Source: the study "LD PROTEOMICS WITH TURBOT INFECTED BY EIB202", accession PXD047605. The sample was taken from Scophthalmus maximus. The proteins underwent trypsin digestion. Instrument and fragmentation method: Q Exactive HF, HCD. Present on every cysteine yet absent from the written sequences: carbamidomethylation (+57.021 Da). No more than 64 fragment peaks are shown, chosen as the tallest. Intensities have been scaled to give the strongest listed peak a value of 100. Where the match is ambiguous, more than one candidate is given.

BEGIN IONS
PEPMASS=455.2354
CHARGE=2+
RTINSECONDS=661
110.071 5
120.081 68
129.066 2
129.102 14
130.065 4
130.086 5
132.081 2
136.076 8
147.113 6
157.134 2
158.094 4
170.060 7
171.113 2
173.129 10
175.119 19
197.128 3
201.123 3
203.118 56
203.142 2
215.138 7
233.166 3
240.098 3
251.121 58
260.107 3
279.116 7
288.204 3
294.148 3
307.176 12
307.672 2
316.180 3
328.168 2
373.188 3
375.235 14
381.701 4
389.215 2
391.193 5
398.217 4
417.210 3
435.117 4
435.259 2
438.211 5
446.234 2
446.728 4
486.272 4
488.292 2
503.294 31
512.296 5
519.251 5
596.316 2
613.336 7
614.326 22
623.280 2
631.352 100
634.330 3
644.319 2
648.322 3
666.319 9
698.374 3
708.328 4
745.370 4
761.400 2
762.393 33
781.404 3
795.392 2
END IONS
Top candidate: FMQQSIR
Chance of being right: 0.99
Modified residues: none
Chemical formula: C39H64N12O11S
Precursor mass error: +2.7 ppm
Intensity explained: 65%
Bonds covered: 6 of 6
Order not fixed by the main ion series: none
Fragment matches:
175.119 → y1
288.204 → y2
375.235 → y3
503.294 → y4
631.352 → y5
316.180 → y5²⁺
762.393 → y6
381.701 → y6²⁺
279.116 → b2
158.094 → y1-NH3
486.272 → y4-NH3
613.336 → y5-H2O
614.326 → y5-NH3
307.176 → y5-H2O²⁺
745.370 → y6-NH3
373.188 → y6-NH3²⁺
251.121 → a2
173.129 → internal SI-CO
201.123 → internal SI
260.107 → internal MQ
120.081 → immonium F